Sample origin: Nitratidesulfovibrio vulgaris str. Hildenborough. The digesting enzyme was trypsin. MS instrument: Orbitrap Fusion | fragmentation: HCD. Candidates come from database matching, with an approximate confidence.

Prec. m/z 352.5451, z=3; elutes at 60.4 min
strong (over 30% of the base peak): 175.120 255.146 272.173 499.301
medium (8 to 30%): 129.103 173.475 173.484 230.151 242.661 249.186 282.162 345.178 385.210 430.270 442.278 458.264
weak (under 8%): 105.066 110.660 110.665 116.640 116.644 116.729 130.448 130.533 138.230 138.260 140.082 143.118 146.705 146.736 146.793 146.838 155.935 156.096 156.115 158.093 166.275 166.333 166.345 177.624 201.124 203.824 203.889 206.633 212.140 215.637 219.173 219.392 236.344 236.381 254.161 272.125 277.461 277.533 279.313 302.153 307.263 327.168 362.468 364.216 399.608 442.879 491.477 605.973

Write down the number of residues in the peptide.
10 amino acid residues.

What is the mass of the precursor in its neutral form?
The expression (m/z − 1.00728) × 3 evaluates to 1054.613 Da.

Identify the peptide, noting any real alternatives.
TKDIVGGLPR
Certainty: very high

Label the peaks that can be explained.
{"y(5)+": 499.301, "y(2)+": 272.173, "y(2)-NH3+": 255.146, "y(1)+": 175.120, "y(4)+": 442.278, "b(2)+": 230.151, "b(3)+": 345.178, "internal DIVG": 385.210, "b(4)+": 458.264, "a(4)+": 430.270, "y(1)-NH3+": 158.093, "b(2)-H2O+": 212.140, "b(3)-H2O+": 327.168, "y(2)-H2O+": 254.161}

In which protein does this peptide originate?
DNA-directed RNA polymerase subunit beta' (rpoC, Q727C6), residues 1120 to 1129.

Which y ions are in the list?
y1, y2, y4 and y5.

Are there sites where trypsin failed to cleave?
Count: 1. Location: after K2.